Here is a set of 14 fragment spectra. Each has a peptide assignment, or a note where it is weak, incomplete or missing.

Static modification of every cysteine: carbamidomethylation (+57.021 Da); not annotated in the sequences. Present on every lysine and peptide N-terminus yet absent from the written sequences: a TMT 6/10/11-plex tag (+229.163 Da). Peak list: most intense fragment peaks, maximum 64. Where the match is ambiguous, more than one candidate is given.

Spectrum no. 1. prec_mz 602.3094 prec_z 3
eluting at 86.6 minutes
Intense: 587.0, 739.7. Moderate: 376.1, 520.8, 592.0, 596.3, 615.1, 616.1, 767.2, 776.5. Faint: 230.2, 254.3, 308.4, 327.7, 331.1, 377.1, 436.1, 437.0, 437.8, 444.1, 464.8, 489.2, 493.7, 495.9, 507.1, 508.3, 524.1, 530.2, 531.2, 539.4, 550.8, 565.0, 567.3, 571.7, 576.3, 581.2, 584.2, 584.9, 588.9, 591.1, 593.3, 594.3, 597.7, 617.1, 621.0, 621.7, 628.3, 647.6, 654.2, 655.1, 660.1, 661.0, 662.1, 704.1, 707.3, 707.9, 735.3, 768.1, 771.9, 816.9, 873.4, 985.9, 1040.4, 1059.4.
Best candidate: FSSYYLSLPPDMR
How sure: tentative
Peak assignments: 615.1 = y(5); 464.8 = y(8) 2+; 495.9 = b(6) 2+; 539.4 = b(7) 2+; 587.0 = b(8)-H2O 2+; 616.1 = y(5) isotope

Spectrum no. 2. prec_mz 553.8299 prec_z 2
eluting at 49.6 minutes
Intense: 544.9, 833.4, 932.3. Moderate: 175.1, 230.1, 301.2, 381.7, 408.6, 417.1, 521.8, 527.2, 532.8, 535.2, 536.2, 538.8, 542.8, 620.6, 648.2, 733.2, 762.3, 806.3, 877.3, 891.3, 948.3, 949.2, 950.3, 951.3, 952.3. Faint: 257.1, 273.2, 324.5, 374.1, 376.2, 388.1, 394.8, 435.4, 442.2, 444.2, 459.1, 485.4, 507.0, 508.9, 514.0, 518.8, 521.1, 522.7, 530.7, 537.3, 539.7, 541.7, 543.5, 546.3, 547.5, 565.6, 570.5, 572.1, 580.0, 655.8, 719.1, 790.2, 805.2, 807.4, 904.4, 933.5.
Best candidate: ASFLNAVR
How sure: confident
Modified residues: only the fixed ones; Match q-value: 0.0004
Peak assignments: 175.1 = y(1); 459.1 = y(4); 230.1 = y(4) 2+; 719.1 = y(6); 806.3 = y(7); 301.2 = b(1); 388.1 = b(2); 535.2 = b(3); 648.2 = b(4); 762.3 = b(5); 833.4 = b(6); 932.3 = b(7); 257.1 = y(2)-NH3; 442.2 = y(4)-NH3; 273.2 = a(1); 544.9 = precursor-H2O 2+; 807.4 = y(7) isotope; 933.5 = b(7) isotope

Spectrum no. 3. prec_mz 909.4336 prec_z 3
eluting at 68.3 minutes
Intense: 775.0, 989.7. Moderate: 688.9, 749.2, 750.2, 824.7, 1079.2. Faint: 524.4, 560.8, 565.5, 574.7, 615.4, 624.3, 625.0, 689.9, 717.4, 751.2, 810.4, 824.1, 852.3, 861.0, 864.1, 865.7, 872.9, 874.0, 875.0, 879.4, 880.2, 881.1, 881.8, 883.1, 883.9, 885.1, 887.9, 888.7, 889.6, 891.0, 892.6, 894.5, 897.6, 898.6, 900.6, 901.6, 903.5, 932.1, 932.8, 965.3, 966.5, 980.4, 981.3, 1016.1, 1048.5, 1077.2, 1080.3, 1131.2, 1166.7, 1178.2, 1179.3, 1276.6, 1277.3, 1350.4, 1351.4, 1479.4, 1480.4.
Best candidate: REVCSWTVEGDVNTDPWAGYR
How sure: confident
Modified residues: only the fixed ones; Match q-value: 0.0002
Peak assignments: 749.2 = y(6); 864.1 = y(7); 965.3 = y(8); 1079.2 = y(9); 1350.4 = y(12); 1479.4 = y(13); 574.7 = b(7) 2+; 624.3 = b(8) 2+; 688.9 = b(9) 2+; 775.0 = b(11) 2+; 824.7 = b(12) 2+; 989.7 = b(15) 2+; 980.4 = b(15)-H2O 2+; 750.2 = y(6) isotope; 1080.3 = y(9) isotope; 1351.4 = y(12) isotope

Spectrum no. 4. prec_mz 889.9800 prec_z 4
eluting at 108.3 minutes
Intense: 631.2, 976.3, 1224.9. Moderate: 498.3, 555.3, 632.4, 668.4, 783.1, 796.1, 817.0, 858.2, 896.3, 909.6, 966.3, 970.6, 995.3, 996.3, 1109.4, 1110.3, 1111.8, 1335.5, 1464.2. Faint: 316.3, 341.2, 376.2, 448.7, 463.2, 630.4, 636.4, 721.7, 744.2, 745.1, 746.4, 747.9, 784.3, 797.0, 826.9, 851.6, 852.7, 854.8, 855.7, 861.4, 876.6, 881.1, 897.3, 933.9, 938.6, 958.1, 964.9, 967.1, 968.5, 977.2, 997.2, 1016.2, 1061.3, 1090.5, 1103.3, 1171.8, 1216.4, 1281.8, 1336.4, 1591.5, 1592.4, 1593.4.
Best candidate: VYGSFLVNPEPGYNVSLLYDLENLPASK
How sure: fairly confident
Modified residues: only the fixed ones; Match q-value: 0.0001
Peak assignments: 376.2 = y(1); 463.2 = y(2); 631.2 = y(4); 316.3 = y(4) 2+; 744.2 = y(5); 858.2 = y(6); 746.4 = y(11) 2+; 1111.8 = y(18) 2+; 1224.9 = y(20) 2+; 1281.8 = y(21) 2+; 783.1 = b(5); 896.3 = b(6); 448.7 = b(6) 2+; 995.3 = b(7); 498.3 = b(7) 2+; 1109.4 = b(8); 555.3 = b(8) 2+; 1335.5 = b(10); 668.4 = b(10) 2+; 1464.2 = b(24) 2+; 1591.5 = b(27) 2+; 632.4 = y(4) isotope; 745.1 = y(5) isotope; 784.3 = b(5) isotope; 897.3 = b(6) isotope; 996.3 = b(7) isotope; 1336.4 = b(10) isotope

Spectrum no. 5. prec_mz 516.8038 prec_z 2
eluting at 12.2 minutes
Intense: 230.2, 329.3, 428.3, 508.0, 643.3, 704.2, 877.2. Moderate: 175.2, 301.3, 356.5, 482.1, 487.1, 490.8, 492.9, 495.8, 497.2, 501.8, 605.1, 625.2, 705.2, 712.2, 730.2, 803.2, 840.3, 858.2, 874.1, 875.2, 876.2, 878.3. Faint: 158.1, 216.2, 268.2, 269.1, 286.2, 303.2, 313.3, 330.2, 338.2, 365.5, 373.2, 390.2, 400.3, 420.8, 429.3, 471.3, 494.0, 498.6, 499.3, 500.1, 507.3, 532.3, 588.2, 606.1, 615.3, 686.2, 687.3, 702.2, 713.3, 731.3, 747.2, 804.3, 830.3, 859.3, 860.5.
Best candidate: VVSQSQR
How sure: fairly confident
Modified residues: only the fixed ones; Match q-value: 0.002
Peak assignments: 175.2 = y(1); 390.2 = y(3); 605.1 = y(5); 704.2 = y(6); 329.3 = b(1); 428.3 = b(2); 643.3 = b(4); 730.2 = b(5); 858.2 = b(6); 373.2 = y(3)-NH3; 588.2 = y(5)-NH3; 686.2 = y(6)-H2O; 497.2 = b(3)-H2O; 625.2 = b(4)-H2O; 840.3 = b(6)-H2O; 301.3 = a(1); 400.3 = a(2); 487.1 = a(3); 615.3 = a(4); 508.0 = precursor-H2O 2+; 429.3 = b(2) isotope; 606.1 = y(5) isotope; 705.2 = y(6) isotope; 731.3 = b(5) isotope; 859.3 = b(6) isotope

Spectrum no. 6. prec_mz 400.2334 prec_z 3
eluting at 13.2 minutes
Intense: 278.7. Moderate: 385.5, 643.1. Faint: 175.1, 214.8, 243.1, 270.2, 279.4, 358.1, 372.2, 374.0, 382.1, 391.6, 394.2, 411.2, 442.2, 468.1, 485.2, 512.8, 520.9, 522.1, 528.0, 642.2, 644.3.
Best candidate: GLQDAGPRR
How sure: confident
Modified residues: only the fixed ones; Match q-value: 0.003
Peak assignments: 278.7 = y(5) 2+; 528.0 = b(3); 643.1 = b(4); 512.8 = b(8) 2+; 468.1 = y(4)-NH3; 394.2 = precursor-H2O 3+; 644.3 = b(4) isotope

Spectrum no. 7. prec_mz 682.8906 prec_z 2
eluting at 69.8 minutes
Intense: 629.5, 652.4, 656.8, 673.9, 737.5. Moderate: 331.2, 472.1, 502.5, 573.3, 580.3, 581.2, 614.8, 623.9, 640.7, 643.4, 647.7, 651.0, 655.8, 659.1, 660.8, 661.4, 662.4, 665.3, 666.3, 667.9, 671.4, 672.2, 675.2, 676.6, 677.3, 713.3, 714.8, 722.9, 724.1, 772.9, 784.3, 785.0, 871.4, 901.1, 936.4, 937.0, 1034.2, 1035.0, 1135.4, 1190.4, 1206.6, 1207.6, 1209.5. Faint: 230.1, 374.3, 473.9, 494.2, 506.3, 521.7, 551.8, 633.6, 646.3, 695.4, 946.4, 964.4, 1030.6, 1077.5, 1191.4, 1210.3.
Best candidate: TYSAPQSLLR
How sure: confident
Modified residues: only the fixed ones; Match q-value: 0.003
Peak assignments: 713.3 = y(6); 784.3 = y(7); 871.4 = y(8); 331.2 = b(1); 494.2 = b(2); 581.2 = b(3); 652.4 = b(4); 964.4 = b(7); 1077.5 = b(8); 1190.4 = b(9); 946.4 = b(7)-H2O; 673.9 = precursor-H2O 2+; 1191.4 = b(9) isotope

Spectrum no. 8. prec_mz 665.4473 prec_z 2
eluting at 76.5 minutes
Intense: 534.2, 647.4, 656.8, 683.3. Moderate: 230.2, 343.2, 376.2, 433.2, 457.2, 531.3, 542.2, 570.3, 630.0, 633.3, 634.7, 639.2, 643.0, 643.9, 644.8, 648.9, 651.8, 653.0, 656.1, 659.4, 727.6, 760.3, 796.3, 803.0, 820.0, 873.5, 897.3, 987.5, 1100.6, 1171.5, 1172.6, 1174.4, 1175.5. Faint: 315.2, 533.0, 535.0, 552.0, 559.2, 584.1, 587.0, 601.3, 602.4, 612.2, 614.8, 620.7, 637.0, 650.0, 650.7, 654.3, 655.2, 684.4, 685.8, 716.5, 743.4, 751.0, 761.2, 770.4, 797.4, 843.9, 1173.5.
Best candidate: LNLLITGK
How sure: confident
Modified residues: only the fixed ones; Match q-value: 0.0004
Peak assignments: 376.2 = y(1); 433.2 = y(2); 534.2 = y(3); 647.4 = y(4); 760.3 = y(5); 873.5 = y(6); 987.5 = y(7); 343.2 = b(1); 457.2 = b(2); 570.3 = b(3); 683.3 = b(4); 796.3 = b(5); 897.3 = b(6); 743.4 = y(5)-NH3; 552.0 = b(3)-H2O; 542.2 = a(3); 315.2 = a(1) or y(4)-H2O 2+; 656.8 = precursor-H2O 2+; 535.0 = y(3) isotope; 684.4 = b(4) isotope; 761.2 = y(5) isotope; 797.4 = b(5) isotope

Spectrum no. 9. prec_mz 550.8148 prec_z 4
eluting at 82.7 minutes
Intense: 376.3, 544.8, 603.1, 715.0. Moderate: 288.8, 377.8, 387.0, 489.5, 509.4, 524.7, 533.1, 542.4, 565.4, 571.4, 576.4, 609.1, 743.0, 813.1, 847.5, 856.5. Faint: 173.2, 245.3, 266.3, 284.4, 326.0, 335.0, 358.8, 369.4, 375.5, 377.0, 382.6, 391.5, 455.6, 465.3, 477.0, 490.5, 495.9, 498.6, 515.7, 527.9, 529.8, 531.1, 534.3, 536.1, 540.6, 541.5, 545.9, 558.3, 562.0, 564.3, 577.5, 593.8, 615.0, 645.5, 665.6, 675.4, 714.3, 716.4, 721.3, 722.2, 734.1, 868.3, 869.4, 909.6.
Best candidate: SAASGIPYHSEVPVSLK
How sure: confident
Modified residues: only the fixed ones; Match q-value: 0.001
Peak assignments: 376.3 = y(1); 489.5 = y(2); 576.4 = y(3); 288.8 = y(3) 2+; 675.4 = y(4); 387.0 = y(5) 2+; 544.8 = y(8) 2+; 743.0 = y(11) 2+; 603.1 = b(5); 716.4 = b(6); 665.6 = b(11) 2+; 715.0 = b(12) 2+; 813.1 = b(14) 2+; 856.5 = b(15) 2+; 847.5 = b(15)-H2O 2+; 490.5 = y(2) isotope; 577.5 = y(3) isotope

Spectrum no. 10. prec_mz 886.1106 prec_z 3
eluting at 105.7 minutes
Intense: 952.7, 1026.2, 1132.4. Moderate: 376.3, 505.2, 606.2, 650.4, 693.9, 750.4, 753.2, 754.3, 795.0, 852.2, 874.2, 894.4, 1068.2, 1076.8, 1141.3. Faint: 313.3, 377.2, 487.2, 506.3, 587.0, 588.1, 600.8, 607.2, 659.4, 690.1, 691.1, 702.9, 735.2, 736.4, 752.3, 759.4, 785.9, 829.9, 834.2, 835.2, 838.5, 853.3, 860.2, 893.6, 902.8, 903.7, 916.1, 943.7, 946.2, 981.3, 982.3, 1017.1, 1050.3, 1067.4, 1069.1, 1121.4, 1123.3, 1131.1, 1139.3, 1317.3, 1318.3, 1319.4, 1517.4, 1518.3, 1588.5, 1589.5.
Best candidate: QDGCPESQSVSLASEVFTEK
How sure: confident
Modified residues: only the fixed ones; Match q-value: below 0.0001
Peak assignments: 376.3 = y(1); 505.2 = y(2); 606.2 = y(3); 753.2 = y(4); 852.2 = y(5); 981.3 = y(6); 1068.2 = y(7); 1139.3 = y(8); 690.1 = b(4); 916.1 = b(6); 1317.3 = b(10); 659.4 = b(10) 2+; 702.9 = b(11) 2+; 1517.4 = b(12); 759.4 = b(12) 2+; 1588.5 = b(13); 795.0 = b(13) 2+; 902.8 = b(15) 2+; 952.7 = b(16) 2+; 1026.2 = b(17) 2+; 1076.8 = b(18) 2+; 487.2 = y(2)-H2O; 588.1 = y(3)-H2O; 735.2 = y(4)-H2O; 834.2 = y(5)-H2O; 1050.3 = y(7)-H2O; 650.4 = b(10)-H2O 2+; 693.9 = b(11)-H2O 2+; 750.4 = b(12)-H2O 2+; 785.9 = b(13)-H2O 2+; 1067.4 = b(18)-H2O 2+; 894.4 = b(15)-H2O 2+ or b(15)-NH3 2+; 1132.4 = b(19)-H2O 2+ or b(19)-NH3 2+; 506.3 = y(2) isotope; 607.2 = y(3) isotope; 691.1 = b(4) isotope; 736.4 = y(4)-H2O isotope; 754.3 = y(4) isotope; 853.3 = y(5) isotope; 982.3 = y(6) isotope; 1069.1 = y(7) isotope; 1318.3 = b(10) isotope; 1518.3 = b(12) isotope

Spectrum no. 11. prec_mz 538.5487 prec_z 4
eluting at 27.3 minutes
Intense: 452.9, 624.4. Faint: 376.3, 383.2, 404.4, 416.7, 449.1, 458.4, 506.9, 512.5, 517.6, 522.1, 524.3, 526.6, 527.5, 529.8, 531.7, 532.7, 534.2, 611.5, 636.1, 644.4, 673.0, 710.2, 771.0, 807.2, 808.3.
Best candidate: KGTVACGDPPVVEHAR
How sure: confident
Modified residues: only the fixed ones; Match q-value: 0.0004
Peak assignments: 807.2 = y(7); 404.4 = y(7) 2+; 452.9 = y(8) 2+; 644.4 = b(2); 458.4 = b(5) 2+; 624.4 = b(8) 2+; 673.0 = b(9) 2+; 771.0 = b(11) 2+; 808.3 = y(7) isotope

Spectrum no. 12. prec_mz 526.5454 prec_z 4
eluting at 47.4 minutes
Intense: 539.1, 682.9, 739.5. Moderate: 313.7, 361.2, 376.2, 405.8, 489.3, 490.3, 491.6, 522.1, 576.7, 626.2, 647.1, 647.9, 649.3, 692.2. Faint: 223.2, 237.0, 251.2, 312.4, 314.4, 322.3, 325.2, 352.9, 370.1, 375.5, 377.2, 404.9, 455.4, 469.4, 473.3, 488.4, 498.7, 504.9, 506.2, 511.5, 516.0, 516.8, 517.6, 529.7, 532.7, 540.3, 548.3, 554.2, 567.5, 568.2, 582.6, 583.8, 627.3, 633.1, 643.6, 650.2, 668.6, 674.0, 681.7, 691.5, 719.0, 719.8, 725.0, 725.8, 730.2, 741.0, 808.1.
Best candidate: RYGDSEAVGEALHLK
How sure: confident
Modified residues: only the fixed ones; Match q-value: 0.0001
Peak assignments: 376.2 = y(1); 489.3 = y(2); 626.2 = y(3); 313.7 = y(3) 2+; 405.8 = y(5) 2+; 498.7 = y(7) 2+; 548.3 = y(8) 2+; 583.8 = y(9) 2+; 692.2 = y(11) 2+; 361.2 = b(4) 2+; 504.9 = b(7) 2+; 554.2 = b(8) 2+; 647.1 = b(10) 2+; 682.9 = b(11) 2+; 539.1 = b(13) 3+; 576.7 = b(14) 3+; 739.5 = y(4) or b(12) 2+; 522.1 = precursor-H2O 4+; 377.2 = y(1) isotope; 490.3 = y(2) isotope; 627.3 = y(3) isotope

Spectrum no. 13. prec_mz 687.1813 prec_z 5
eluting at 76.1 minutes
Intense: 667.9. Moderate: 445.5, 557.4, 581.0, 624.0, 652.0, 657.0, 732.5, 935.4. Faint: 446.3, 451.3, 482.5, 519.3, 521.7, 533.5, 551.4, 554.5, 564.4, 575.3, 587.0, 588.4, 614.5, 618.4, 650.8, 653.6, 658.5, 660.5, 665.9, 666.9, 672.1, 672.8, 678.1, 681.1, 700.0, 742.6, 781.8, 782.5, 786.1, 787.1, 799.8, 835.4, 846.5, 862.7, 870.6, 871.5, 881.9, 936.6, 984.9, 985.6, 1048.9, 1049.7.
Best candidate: AENKPGDENANAAEVEPEAPLVVRPK
How sure: fairly confident
Modified residues: only the fixed ones; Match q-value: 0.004
Peak assignments: 732.5 = y(11) 2+; 846.5 = y(13) 2+; 451.3 = b(4) 2+; 835.4 = b(12) 2+; 935.4 = b(14) 2+; 984.9 = b(15) 2+; 1049.7 = b(16) 2+; 667.9 = y(10) 2+ or y(17)-H2O 3+

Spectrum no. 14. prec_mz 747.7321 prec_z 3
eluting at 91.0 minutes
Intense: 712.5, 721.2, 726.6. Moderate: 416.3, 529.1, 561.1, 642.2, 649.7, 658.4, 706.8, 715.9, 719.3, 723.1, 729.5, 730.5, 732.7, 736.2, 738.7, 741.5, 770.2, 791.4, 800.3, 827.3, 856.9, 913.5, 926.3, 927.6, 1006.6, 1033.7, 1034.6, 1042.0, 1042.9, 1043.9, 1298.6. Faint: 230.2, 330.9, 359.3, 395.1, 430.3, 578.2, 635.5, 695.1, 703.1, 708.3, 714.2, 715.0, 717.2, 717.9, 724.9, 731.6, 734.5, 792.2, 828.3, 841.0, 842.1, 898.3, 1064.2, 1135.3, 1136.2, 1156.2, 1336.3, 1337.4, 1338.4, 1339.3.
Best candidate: WLLQGVPAGTAEEEEARR
How sure: confident
Modified residues: only the fixed ones; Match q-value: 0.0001
Peak assignments: 395.1 = y(6) 2+; 658.4 = y(12) 2+; 736.2 = y(14) 2+; 800.3 = y(15) 2+; 856.9 = y(16) 2+; 913.5 = y(17) 2+; 416.3 = b(1); 529.1 = b(2); 642.2 = b(3); 770.2 = b(4); 827.3 = b(5); 926.3 = b(6); 726.6 = b(12) 2+; 1033.7 = b(17) 2+; 717.9 = b(12)-H2O 2+; 330.9 = y(2) or y(5) 2+; 649.7 = y(12)-NH3 2+ or y(12)-H2O 2+; 791.4 = b(13) 2+ or y(15)-H2O 2+; 741.5 = precursor-H2O 3+; 828.3 = b(5) isotope

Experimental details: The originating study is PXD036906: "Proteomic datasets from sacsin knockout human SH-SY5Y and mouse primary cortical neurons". Taxonomy: Mus musculus. Enzyme: trypsin. Which fragmentation method? CID. Fragments were measured at unit resolution, so match them within 0.5 m/z.